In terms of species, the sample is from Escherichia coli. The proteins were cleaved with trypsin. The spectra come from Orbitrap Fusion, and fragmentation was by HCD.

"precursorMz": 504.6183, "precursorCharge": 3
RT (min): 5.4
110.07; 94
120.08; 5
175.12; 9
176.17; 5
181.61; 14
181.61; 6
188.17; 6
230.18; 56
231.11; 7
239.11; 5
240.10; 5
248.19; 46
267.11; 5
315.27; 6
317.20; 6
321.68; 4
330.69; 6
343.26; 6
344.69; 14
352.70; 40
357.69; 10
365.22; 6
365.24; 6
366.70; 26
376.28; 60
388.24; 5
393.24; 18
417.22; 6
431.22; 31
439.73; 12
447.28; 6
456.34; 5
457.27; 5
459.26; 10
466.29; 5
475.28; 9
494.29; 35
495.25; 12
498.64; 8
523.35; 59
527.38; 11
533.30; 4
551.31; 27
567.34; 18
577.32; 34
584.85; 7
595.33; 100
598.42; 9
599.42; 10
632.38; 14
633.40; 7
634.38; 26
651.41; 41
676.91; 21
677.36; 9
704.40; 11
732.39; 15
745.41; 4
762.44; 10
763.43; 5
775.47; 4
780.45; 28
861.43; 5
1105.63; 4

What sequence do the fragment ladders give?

The 3+ precursor ion, m/z 504.6183, has neutral mass 1510.833 Da.

y-ion series, C-terminus onward, starting at 19.018 (water plus a proton):
y1 376.28: +357.26 = K(+229.16)
y2 523.35: +147.07 = F
y3 651.41: +128.06 = Q
y4 780.45: +129.04 = E
From the last y ion to the intact peptide (MH+): 731.39 = an open gap

Reading from the N-terminal end, the b series starts at a proton (1.007):
b1 393.24: +392.23 = Y with the terminal +229.16
b2 494.29: +101.05 = T
b3 595.33: +101.04 = T
b4 732.39: +137.06 = H
b5 861.43: +129.04 = E
Gap from the last b ion to MH+ - H2O: 632.40 = an open gap

We match the spectrum to (tmt)-YTTHEQFK(tmt), calculated mass 1510.819 Da.

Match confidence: 0.99
Ion assignments:
376.28: y1
523.35: y2
651.41: y3
780.45: y4
459.26: y5++
393.24: b1
494.29: b2
595.33: b3
732.39: b4
366.70: b4++
861.43: b5
431.22: b5++
495.25: b6++
633.40: y3-H2O
634.38: y3-NH3
762.44: y4-H2O
763.43: y4-NH3
551.31: y7-H2O++
577.32: b3-H2O
357.69: b4-H2O++
365.24: a1
466.29: a2
567.34: a3
704.40: a4
239.11: int TH
267.11: int HE
110.07: imm. H
120.08: imm. F